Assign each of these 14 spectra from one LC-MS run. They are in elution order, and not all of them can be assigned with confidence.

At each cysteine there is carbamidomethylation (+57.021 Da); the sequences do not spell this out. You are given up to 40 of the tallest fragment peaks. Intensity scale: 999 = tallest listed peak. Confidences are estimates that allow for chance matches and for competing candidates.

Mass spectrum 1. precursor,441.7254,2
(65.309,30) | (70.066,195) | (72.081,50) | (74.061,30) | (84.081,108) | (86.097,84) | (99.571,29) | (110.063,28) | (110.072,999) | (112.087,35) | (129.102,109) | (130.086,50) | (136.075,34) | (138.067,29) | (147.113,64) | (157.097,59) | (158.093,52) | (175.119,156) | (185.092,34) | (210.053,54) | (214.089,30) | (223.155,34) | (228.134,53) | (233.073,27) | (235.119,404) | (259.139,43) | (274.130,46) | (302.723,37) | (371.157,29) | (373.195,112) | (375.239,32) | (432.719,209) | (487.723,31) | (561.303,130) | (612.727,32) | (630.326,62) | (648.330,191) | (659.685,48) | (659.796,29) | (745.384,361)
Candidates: {"HPSGEVTR": "85%", "something unlisted": "15%"}
Measured neutral mass: 881.436 Da
What each peak is: 70.07 is immonium P; 72.08 is immonium V; 74.06 is immonium T; 110.07 is immonium H; 112.09 is immonium R-NH3; 157.10 is PS-CO internal; 158.09 is y1-NH3; 175.12 is y1; 185.09 is PS internal; 235.12 is b2; 259.14 is y2-NH3; 371.16 is PSGE internal; 373.20 is y7++; 375.24 is y3; 432.72 is p-H2O++; 561.30 is y5; 630.33 is y6-H2O; 648.33 is y6; 745.38 is y7

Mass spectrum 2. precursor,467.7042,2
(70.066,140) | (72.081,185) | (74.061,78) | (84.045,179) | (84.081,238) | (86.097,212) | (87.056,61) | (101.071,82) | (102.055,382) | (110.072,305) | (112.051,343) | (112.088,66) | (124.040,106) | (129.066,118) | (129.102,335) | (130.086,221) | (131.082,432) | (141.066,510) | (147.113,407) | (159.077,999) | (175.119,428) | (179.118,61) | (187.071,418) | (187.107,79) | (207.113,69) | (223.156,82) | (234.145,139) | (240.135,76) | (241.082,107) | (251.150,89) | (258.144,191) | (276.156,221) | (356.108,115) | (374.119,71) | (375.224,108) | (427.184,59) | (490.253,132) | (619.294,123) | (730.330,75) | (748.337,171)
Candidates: {"GEEEDVEK": "98%"}
Measured neutral mass: 933.394 Da
What each peak is: 72.08 is immonium V; 84.05 is immonium E-H2O; 84.08 is immonium K-NH3; 102.06 is immonium E; 129.10 is y1-H2O; 130.09 is y1-NH3; 147.11 is y1; 159.08 is a2; 187.07 is b2; 258.14 is y2-H2O; 276.16 is y2; 356.11 is EED-H2O internal; 374.12 is EED internal; 375.22 is y3; 490.25 is y4; 619.29 is y5; 730.33 is y6-H2O; 748.34 is y6

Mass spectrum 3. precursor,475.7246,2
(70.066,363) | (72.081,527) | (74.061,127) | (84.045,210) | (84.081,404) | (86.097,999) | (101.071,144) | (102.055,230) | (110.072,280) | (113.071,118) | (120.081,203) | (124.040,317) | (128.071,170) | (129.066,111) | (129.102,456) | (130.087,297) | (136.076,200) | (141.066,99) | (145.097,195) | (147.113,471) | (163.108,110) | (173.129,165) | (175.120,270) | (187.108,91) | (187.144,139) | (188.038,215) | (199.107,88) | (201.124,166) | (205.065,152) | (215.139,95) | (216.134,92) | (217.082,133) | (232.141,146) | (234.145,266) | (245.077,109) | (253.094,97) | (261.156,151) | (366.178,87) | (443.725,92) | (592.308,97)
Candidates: {"GM[+15.9949]IDHFSK": "90%"}
Measured neutral mass: 949.435 Da
What each peak is: 84.08 is immonium K-NH3; 86.10 is immonium L/I; 110.07 is immonium H; 120.08 is immonium F; 129.10 is y1-H2O; 130.09 is y1-NH3; 141.07 is b2-CH4SO; 147.11 is y1; 205.07 is b2; 216.13 is y2-H2O; 234.15 is y2; 366.18 is IDH internal; 443.73 is p-CH4SO++

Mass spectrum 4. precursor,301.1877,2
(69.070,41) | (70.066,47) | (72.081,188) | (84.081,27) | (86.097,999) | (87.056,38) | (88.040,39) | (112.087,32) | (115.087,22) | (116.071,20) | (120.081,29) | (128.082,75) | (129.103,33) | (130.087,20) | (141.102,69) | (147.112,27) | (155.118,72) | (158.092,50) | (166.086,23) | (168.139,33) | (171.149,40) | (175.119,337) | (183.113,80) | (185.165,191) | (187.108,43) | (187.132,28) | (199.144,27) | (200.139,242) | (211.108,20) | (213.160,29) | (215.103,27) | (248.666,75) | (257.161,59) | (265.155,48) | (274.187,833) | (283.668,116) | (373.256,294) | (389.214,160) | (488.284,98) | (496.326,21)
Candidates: unassigned
Measured neutral mass: 600.361 Da

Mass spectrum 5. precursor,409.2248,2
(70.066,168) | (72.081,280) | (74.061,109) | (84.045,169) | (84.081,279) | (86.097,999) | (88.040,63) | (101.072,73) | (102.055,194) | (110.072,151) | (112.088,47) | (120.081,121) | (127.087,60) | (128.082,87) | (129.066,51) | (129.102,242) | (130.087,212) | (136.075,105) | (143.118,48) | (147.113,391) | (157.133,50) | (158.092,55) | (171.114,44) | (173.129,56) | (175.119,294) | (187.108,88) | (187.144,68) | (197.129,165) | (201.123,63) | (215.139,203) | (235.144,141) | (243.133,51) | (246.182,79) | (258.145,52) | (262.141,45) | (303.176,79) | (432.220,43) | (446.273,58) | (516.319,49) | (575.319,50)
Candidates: {"EIEGTIR": "35%", "ELEAISR": "5%", "something unlisted": "60%"}
Measured neutral mass: 816.435 Da
What each peak is, taking the likeliest candidate: 74.06 is immonium T; 84.05 is immonium E-H2O; 86.10 is immonium L/I; 102.06 is a1; 112.09 is immonium R-NH3; 158.09 is y1-NH3; 175.12 is y1; 215.14 is a2; 243.13 is b2; 446.27 is y4; 575.32 is y5

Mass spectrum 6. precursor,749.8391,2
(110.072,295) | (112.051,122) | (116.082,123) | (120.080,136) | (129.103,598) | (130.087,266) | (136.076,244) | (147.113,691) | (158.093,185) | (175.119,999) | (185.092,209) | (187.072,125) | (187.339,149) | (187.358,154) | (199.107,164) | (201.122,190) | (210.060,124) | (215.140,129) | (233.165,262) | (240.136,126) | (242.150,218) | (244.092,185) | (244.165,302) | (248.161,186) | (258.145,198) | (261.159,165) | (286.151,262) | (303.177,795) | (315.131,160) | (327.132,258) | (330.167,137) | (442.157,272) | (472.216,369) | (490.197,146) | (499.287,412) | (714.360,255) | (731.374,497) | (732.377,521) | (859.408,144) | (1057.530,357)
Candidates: {"DPNDPTSGESPPASK": "80%", "something unlisted": "20%"}
Measured neutral mass: 1497.664 Da
What each peak is: 129.10 is y1-H2O; 130.09 is y1-NH3; 147.11 is y1; 185.09 is a2; 327.13 is b3; 442.16 is b4; 472.22 is y10-NH3++; 499.29 is y5; 859.41 is y9; 1057.53 is y11

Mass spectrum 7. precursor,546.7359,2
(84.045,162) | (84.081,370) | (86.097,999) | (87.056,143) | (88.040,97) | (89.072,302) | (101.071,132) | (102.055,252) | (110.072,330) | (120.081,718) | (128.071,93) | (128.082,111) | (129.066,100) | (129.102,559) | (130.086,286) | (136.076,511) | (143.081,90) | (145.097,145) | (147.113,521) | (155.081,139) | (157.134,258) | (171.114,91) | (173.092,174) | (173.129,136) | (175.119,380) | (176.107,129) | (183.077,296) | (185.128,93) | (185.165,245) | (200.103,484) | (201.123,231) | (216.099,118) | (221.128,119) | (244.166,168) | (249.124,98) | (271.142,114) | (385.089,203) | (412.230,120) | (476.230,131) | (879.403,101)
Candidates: none found
Measured neutral mass: 1091.457 Da

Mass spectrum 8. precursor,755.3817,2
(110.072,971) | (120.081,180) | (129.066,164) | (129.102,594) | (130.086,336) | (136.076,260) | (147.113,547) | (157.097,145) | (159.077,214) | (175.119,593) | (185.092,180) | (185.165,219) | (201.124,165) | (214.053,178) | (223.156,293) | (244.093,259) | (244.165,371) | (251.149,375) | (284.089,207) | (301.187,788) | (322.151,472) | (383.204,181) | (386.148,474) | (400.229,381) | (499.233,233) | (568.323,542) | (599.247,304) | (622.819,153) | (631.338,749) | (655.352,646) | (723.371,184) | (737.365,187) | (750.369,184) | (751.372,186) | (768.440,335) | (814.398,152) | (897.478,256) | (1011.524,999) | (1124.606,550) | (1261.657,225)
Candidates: no reliable match
Measured neutral mass: 1508.749 Da

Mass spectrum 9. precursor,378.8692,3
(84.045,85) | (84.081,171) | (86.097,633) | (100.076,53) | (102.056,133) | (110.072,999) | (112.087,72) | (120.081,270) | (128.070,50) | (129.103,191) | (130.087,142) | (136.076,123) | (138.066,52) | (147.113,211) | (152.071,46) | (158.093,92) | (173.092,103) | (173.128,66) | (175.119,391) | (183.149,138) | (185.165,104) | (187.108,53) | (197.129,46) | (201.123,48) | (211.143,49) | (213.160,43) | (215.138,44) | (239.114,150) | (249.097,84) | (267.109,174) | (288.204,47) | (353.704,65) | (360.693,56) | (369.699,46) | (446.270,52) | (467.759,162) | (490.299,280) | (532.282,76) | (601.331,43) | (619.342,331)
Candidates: {"AEIDRFVER": "85%", "something unlisted": "15%"}
Measured neutral mass: 1133.586 Da
What each peak is: 84.05 is immonium E-H2O; 86.10 is immonium L/I; 102.06 is immonium E; 112.09 is immonium R-NH3; 120.08 is immonium F; 158.09 is y1-NH3; 173.09 is a2; 175.12 is y1; 353.70 is y5++; 467.76 is y7++; 532.28 is y8++

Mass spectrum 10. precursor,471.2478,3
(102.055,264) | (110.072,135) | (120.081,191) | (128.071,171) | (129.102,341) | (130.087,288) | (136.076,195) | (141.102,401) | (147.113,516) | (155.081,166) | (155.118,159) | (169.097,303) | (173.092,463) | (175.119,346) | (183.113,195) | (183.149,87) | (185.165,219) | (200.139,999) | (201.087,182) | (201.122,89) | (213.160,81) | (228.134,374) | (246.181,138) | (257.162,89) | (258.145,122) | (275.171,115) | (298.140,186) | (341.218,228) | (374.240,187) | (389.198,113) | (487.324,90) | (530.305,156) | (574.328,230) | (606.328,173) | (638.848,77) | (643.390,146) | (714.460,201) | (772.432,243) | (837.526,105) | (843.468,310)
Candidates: {"AEYRDGLTM[+15.9949]LVK": "90%"}
Measured neutral mass: 1410.722 Da
What each peak is: 102.06 is immonium E; 129.10 is y1-H2O; 130.09 is y1-NH3; 136.08 is immonium Y; 147.11 is y1; 173.09 is a2; 201.09 is b2; 246.18 is y2; 574.33 is y10-CH4SO++; 606.33 is y10++

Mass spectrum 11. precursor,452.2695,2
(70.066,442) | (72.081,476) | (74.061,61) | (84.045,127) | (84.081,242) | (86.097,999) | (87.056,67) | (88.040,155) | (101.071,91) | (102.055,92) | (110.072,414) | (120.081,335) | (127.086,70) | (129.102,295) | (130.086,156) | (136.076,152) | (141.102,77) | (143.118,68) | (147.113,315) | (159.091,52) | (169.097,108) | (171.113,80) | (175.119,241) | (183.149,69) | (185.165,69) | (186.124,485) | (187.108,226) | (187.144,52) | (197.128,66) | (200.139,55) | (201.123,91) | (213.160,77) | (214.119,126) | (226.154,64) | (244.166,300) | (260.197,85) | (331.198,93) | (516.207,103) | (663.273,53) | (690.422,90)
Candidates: {"NVLVFSPK": "55%", "something unlisted": "45%"}
Measured neutral mass: 902.524 Da
What each peak is: 70.07 is immonium P; 72.08 is immonium V; 84.08 is immonium K-NH3; 86.10 is immonium L/I; 87.06 is a1; 120.08 is immonium F; 129.10 is y1-H2O; 130.09 is y1-NH3; 147.11 is y1; 185.17 is VL-CO internal; 186.12 is a2; 213.16 is VL internal; 214.12 is b2; 226.15 is y2-H2O; 244.17 is y2; 331.20 is y3; 690.42 is y6

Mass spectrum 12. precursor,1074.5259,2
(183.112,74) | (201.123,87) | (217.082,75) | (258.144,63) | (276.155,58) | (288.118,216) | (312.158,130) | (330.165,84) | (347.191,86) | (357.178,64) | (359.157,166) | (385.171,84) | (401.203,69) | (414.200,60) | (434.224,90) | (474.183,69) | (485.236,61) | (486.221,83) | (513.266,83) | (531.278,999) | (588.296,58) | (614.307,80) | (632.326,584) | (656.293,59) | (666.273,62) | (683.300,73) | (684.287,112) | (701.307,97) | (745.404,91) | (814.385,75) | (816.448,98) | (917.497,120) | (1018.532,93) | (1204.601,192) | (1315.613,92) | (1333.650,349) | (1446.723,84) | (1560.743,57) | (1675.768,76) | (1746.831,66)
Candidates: no confident match
Measured neutral mass: 2147.037 Da

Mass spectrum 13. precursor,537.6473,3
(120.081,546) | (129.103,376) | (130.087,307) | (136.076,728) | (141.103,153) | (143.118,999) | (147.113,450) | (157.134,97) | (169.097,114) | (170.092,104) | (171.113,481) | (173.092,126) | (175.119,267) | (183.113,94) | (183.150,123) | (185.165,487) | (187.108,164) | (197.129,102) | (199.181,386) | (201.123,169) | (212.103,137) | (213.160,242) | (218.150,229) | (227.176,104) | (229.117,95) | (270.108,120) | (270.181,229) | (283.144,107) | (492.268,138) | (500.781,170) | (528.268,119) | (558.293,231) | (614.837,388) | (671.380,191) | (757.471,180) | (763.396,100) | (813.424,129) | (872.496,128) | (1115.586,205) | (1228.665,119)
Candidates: {"GIVILDQDGNRVLAK": "99%"}
Measured neutral mass: 1609.920 Da
What each peak is: 129.10 is y1-H2O; 130.09 is y1-NH3; 143.12 is a2; 147.11 is y1; 171.11 is b2; 185.17 is IV-CO internal; 199.18 is IL-CO internal; 201.12 is y2-NH3; 213.16 is IV internal; 218.15 is y2; 227.18 is IL internal; 229.12 is LD internal; 270.18 is b3; 492.27 is y9-NH3++; 500.78 is y9++; 558.29 is y10++; 614.84 is y11++; 671.38 is y12++; 757.47 is y7; 872.50 is y8; 1115.59 is y10; 1228.67 is y11

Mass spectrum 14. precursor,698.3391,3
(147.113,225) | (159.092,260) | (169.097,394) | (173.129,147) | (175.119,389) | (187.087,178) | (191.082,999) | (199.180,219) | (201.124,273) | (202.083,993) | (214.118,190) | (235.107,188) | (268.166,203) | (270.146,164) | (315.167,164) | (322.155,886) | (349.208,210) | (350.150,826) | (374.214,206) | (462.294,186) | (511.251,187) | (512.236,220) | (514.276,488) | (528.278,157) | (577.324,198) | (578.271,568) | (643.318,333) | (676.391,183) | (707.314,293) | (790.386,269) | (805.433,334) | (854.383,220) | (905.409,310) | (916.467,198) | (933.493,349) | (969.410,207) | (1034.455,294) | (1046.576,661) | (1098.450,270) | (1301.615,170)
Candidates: {"SNIGGVVTPAVEDFEGM[+15.9949]AQR": "99%"}
Measured neutral mass: 2091.995 Da
What each peak is: 175.12 is y1; 202.08 is b2; 214.12 is GGV internal; 268.17 is PAV internal; 270.15 is TPA internal; 315.17 is b3; 374.21 is y3; 511.25 is b6-NH3; 512.24 is PAVED internal; 514.28 is y5-CH4SO; 528.28 is b6; 578.27 is y5; 643.32 is y6-CH4SO; 707.31 is y6; 790.39 is y7-CH4SO; 854.38 is y7; 905.41 is y8-CH4SO; 969.41 is y8; 1034.46 is y9-CH4SO; 1098.45 is y9; 1301.62 is y12-CH4SO

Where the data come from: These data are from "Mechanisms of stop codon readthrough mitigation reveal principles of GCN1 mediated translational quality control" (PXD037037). Species in the dataset: Caenorhabditis elegans and Homo sapiens. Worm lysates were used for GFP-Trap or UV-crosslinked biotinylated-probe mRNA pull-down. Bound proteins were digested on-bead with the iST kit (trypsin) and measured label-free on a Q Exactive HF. Peptides were generated by digestion with trypsin. Recorded with HCD fragmentation (instrument: Q Exactive HF).